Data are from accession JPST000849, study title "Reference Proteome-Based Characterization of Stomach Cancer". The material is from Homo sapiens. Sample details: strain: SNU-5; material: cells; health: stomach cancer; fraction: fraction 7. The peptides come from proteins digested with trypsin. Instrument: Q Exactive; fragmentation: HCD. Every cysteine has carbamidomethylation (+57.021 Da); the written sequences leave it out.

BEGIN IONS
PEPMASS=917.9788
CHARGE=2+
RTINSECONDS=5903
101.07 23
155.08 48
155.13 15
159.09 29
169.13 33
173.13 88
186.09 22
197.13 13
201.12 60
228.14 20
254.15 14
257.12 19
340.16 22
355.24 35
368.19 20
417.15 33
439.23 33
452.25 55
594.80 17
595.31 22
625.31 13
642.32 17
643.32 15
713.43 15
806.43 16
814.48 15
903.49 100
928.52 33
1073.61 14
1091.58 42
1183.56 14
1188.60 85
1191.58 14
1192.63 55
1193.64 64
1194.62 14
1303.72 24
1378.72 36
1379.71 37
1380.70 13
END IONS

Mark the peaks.
155.13 y1, 355.24 y3, 713.43 y7, 814.48 y8, 928.52 y9, 1091.58 y10, 1192.63 y11, 1378.72 y12, 201.12 b2, 643.32 b7, 254.15 b3-H2O, 368.19 b5-H2O, 439.23 b6-H2O, 625.31 b7-H2O, 173.13 a2, 186.09 internal-AGG, 228.14 internal-VAG, 257.12 internal-AGGA, 159.09 imm W, 1193.64 y11 13C, 1379.71 y12 13C

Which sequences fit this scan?
- TVAGGAWTYNTTSAVTVK(+8.01) (confidence 99%)

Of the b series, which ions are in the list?
b2 and b7.